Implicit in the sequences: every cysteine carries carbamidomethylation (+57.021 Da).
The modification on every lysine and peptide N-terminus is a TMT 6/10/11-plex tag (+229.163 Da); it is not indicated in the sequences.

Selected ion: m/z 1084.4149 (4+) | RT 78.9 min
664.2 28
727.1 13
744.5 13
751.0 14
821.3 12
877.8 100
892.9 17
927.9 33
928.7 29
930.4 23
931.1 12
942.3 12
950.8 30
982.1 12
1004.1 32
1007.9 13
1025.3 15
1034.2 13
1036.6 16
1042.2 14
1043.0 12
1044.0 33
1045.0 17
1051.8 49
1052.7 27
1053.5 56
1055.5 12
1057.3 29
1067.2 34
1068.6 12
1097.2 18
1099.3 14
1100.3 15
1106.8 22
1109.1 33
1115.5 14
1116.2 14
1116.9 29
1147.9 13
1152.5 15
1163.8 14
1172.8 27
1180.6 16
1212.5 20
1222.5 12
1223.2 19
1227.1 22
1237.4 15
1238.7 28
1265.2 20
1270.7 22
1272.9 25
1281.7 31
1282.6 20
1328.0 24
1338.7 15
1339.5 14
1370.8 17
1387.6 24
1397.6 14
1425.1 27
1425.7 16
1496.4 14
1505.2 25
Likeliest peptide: WQCDYDNDCGDNSDEESCTPRPCSESEFSCANGR selected as M+1 (moderate, 75%)
Peak assignments: y6 = 664.2 | y13++ = 751.0 | y16++ = 927.9 | y17++ = 1007.9 | y18++ = 1051.8 | y19++ = 1116.2 | y20++ = 1180.6 | y22++ = 1281.7 | y23++ = 1338.7 | y23+++ = 892.9

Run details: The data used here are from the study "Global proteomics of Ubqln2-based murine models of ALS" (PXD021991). Species listed for the study: Homo sapiens and Mus musculus. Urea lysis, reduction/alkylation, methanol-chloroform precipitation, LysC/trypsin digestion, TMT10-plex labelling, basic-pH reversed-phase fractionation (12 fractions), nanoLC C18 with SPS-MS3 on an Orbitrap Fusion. Conditions of this sample: material: hippocampus; tmt channels: Ubqln2 knockout and wild type littermates mixed; method: TMT10-plex SPS-MS3, Orbitrap Fusion; fraction: 5. Digestion of the proteins employed trypsin. How were the ions fragmented? By CID. MS2 resolution: low (0.5 m/z tolerance).